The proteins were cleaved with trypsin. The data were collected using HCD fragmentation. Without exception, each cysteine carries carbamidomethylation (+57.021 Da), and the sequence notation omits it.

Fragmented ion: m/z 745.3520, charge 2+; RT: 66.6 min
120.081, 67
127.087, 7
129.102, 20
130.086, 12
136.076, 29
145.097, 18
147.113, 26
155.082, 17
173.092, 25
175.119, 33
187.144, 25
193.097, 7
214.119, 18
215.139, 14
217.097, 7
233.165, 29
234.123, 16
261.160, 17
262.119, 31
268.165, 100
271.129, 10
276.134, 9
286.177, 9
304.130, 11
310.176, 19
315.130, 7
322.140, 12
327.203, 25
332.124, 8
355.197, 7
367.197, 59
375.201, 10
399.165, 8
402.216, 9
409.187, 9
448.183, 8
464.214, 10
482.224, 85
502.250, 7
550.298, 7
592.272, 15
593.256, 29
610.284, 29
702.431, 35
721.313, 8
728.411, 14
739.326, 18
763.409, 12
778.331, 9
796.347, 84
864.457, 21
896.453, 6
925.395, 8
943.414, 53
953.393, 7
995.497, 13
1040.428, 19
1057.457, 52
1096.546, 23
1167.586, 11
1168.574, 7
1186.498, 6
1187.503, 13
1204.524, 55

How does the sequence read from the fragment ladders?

The neutral mass is 1488.689 Da for the 2+ precursor at m/z 745.3520.

y fragments, read from the C-terminus, starting with one water and one proton (19.018):
y1 147.113: +128.095 = K
y2 310.176: +163.063 = Y
y3 367.197: +57.021 = G
y4 482.224: +115.027 = a mass that would fit D
y5 610.284: +128.060 = Q
y6 739.326: +129.042 = E
y7 796.347: +57.021 = G
y8 943.414: +147.067 = F
y9 1057.457: +114.043 = N
y10 1204.524: +147.067 = F
Last y -> MH+ (whole peptide): 285.17 = a gap, not read here

For the b series, read from the N-terminus and start from a proton (1.007):
b2 173.092: +172.085 = a mass that would fit A + T
b3 286.177: +113.085 = L/I

That gives [172.085]LFNFGEQ[115.027]GYK; these steps do not settle the rest. L stands for leucine or isoleucine, which have the same mass.

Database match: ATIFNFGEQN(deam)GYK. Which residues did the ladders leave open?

Gap 172.085 -> AT (172.085)
Gap 115.027 -> N(deam) (115.027)
Peptide mass: 1488.689 Da (calculated).

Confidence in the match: 0.99
Peak assignments: 120.081 Imm-F, 129.102 y1-H2O, 130.086 y1-NH3, 136.076 Imm-Y, 145.097 a2, 147.113 y1, 155.082 b2-H2O, 173.092 b2, 187.144 int. TI-CO, 215.139 int. TI, 233.165 int. IF-CO, 234.123 int. FN-CO, 261.160 int. IF, 262.119 int. FN, 268.165 b3-H2O, 286.177 b3, 310.176 y2, 315.130 int. GEQ, 367.197 y3, 375.201 int. IFN, 409.187 int. FNF, 448.183 int. NFGE, 464.214 y4-H2O, 482.224 y4, 593.256 y5-NH3, 610.284 y5, 721.313 y6-H2O, 739.326 y6, 778.331 y7-H2O, 796.347 y7, 943.414 y8, 1040.428 y9-NH3, 1057.457 y9, 1187.503 y10-NH3, 1204.524 y10